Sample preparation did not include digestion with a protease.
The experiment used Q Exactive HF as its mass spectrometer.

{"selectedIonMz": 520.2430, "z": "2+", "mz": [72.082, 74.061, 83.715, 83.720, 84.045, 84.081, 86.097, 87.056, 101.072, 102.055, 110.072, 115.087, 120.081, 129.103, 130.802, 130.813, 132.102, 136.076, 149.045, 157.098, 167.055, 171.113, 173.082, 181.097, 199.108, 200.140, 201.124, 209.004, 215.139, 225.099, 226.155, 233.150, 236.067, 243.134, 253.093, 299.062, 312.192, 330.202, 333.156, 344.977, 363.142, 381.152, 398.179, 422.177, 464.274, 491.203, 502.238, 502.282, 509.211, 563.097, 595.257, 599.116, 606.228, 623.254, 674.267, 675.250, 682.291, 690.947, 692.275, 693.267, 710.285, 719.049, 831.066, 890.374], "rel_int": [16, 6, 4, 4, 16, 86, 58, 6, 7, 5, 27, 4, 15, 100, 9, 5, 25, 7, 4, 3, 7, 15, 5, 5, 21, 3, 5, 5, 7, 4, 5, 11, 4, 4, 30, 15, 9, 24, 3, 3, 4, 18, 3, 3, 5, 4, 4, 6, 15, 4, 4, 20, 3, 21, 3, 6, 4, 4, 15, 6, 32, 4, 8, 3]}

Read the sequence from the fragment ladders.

For precursor m/z 520.2430 and charge 2+: neutral mass 1038.471 Da.

In the y series, reading runs from the C-terminus and begins at water plus a proton (19.018):
y1 132.102: +113.084 = L/I
y2 233.150: +101.048 = T
y3 330.202: +97.052 = P
Subtracting the last y ion from MH+: 709.28 = unidentified residues

b series read N-terminus first; origin at a proton (1.007):
b2 253.093: +252.086 = a gap that may be D + H (this step gives no order)
b3 381.152: +128.059 = Q
b4 509.211: +128.059 = Q
b5 623.254: +114.043 = N
b6 710.285: +87.031 = S
MH+ minus water minus the last b ion: 311.18 = unidentified residues

Sequence with mass gaps: <252.086>QQNSPTL. L stands for leucine or isoleucine, which have the same mass.

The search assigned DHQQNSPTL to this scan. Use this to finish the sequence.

DH weighs 252.086, for the gap of 252.086.
Total: 1038.473 Da calculated, 1038.471 Da from the precursor.

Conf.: 0.99
Matched peaks:
86.097 → L/I immonium
710.285 → b6
253.093 → b2
110.072 → H immonium
132.102 → y1
330.202 → y3
199.108 → internal PT
623.254 → b5
381.152 → b3
84.045 → Q-NH3 immonium
692.275 → b6-H2O
509.211 → b4
171.113 → internal PT-CO
233.150 → y2
312.192 → y3-H2O
215.139 → y2-H2O
101.072 → Q immonium
87.056 → N immonium
74.061 → T immonium
181.097 → internal PT-H2O
225.099 → a2
363.142 → b3-H2O
682.291 → a6
491.203 → b4-H2O
595.257 → a5
890.374 → b8-H2O
606.228 → b5-NH3